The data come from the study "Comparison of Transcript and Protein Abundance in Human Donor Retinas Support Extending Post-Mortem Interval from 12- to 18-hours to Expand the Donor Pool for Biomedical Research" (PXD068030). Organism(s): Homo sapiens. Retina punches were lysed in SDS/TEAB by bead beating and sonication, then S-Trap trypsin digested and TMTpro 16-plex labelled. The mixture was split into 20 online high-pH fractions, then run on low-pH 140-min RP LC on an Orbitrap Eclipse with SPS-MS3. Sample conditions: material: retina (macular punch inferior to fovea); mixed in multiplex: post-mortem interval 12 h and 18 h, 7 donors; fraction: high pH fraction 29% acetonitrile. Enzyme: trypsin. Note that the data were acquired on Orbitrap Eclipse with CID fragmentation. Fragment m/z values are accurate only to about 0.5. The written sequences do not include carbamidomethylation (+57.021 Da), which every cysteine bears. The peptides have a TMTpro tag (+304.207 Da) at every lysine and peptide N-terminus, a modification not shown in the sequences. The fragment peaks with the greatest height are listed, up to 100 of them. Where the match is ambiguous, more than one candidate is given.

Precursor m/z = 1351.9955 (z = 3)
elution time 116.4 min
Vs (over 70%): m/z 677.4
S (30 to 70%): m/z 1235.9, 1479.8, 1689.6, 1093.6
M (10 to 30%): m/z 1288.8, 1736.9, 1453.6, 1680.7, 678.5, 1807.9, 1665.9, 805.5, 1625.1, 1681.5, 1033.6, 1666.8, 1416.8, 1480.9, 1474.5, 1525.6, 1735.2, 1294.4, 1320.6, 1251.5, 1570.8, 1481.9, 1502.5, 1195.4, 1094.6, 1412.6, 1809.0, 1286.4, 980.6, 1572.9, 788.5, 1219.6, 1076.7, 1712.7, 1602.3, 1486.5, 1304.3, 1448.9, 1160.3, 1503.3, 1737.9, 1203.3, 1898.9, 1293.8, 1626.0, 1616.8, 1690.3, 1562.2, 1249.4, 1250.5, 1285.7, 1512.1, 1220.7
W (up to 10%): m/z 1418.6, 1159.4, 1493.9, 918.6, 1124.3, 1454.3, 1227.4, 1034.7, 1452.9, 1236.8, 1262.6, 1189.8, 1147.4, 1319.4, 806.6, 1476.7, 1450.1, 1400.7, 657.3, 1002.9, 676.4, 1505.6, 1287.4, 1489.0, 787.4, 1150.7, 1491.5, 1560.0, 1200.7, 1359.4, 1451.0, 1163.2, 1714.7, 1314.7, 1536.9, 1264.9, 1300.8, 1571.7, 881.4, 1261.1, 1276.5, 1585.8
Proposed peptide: DNSLDMLGTDIWAANTFDSFSGATWDLQPEK (prob. 99%)
PTMs: only the fixed ones | Molecular formula: C168[13C]14H271N39[15N]4O59S | Theoretical neutral mass: 4052.9599 Da | Error: +1.2 ppm | Matched intensity: 40% | Bond coverage: 14 of 30 | From protein: CBP80/20-dependent translation initiation factor (CTIF, O43310) | Species: Homo sapiens | Observed mass: 4052.965 Da | Residues whose order the peaks leave open: D1-M6, T9-I11, N15-S21, G22-A23, P29-K31
Assigned peaks:
677.4 → y3
678.5 → y3 isotope
787.4 → y4-18
788.5 → y4-17
805.5 → y4
806.6 → y4 isotope
918.6 → y5
980.6 → b6
1033.6 → y6
1034.7 → y6 isotope
1076.7 → b17-18^2 or b7-17
1093.6 → b7
1094.6 → b7 isotope
1124.3 → y17^2
1195.4 → y19^2
1219.6 → y7
1220.7 → y7 isotope
1320.6 → y8
1448.9 → y10
1452.9 → y23^2
1479.8 → b11
1480.9 → b11 isotope
1560.0 → b26-18^2
1665.9 → b12
1666.8 → b12 isotope
1689.6 → b28^2
1736.9 → b13
1807.9 → b14
1809.0 → b14 isotope